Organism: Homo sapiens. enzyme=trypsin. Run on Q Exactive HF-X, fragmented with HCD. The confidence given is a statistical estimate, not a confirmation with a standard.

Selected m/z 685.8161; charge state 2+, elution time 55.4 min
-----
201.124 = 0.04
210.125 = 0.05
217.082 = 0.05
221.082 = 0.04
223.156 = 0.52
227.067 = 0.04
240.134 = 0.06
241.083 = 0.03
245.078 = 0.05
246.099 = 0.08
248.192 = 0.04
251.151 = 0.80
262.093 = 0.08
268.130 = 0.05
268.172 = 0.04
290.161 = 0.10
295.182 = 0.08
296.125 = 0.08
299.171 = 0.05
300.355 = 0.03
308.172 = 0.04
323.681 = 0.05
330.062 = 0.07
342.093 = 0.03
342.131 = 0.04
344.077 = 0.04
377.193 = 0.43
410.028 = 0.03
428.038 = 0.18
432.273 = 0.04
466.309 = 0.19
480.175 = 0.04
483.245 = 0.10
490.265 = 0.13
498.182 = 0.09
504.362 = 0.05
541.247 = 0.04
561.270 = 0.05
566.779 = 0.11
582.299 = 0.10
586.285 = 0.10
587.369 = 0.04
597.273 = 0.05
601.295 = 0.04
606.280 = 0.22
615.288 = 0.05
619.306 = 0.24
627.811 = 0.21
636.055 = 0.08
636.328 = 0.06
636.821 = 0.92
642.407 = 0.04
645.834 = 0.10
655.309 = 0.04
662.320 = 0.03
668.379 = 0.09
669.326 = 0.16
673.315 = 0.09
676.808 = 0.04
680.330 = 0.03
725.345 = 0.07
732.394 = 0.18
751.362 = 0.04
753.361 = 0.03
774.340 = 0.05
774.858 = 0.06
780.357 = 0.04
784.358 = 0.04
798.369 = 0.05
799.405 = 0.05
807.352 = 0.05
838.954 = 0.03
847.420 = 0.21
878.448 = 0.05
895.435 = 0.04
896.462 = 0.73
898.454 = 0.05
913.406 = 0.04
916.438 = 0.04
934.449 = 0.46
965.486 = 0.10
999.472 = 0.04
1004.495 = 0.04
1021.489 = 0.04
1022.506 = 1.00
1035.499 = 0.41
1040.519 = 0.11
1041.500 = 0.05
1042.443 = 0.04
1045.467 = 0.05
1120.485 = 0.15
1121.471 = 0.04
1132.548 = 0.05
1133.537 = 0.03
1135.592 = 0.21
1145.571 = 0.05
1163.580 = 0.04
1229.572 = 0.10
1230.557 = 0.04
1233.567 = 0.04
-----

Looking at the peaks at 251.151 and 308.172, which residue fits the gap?
The spacing of 57.021 matches glycine (G), whose residue mass is 57.021.

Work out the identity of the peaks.
mz,ion
268.172,y2
466.309,y4
799.405,y7
896.462,y8
1120.485,y10
1233.567,y11
251.151,b2
308.172,b3
878.448,y8-H2O
965.486,y9-H3PO4
483.245,y9-H3PO4++
1022.506,y10-H3PO4
1135.592,y11-H3PO4
290.161,b3-H2O
377.193,b4-H3PO4
807.352,b8-H3PO4
223.156,a2
676.808,p-H2O++

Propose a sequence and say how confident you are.
HLGS(+79.97)PMSDVVSR(+6.02), 99%

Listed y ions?
y2, y4, y7, y8, y10 and y11.

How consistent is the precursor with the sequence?
With a calculated m/z of 685.8151, the error comes to +1.4 ppm.

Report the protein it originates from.
IQ calmodulin-binding motif-containing protein 1 (IQCB1, Q15051), residues 469 to 480.